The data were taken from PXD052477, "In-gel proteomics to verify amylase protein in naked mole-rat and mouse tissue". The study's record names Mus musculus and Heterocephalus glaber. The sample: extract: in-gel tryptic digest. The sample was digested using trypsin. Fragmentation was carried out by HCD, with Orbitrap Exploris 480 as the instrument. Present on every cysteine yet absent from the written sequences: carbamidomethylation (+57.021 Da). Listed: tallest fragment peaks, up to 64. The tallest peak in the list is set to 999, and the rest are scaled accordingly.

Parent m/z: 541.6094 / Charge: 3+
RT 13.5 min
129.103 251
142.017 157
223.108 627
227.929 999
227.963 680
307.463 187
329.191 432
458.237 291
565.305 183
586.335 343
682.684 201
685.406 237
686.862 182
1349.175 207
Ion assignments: 223.108 is a(2), 329.191 is y(3), 458.237 is y(4), 565.305 is y(10)++, 586.335 is y(5), 685.406 is y(6), 686.862 is y(12)++
Peptide call: SYDKTTQNVKEPGR [probable, 90%]
PTMs: none; Elemental formula: C68H111N21O25; Precursor mass error: +0.2 ppm; Share of listed intensity explained: 46%; Backbone bonds with an ion: 6 of 13; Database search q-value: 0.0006; Observed mass: 1621.806 Da; Residues whose order the peaks leave open: S1-Y2, D3-K4, T5-N8, P12-R14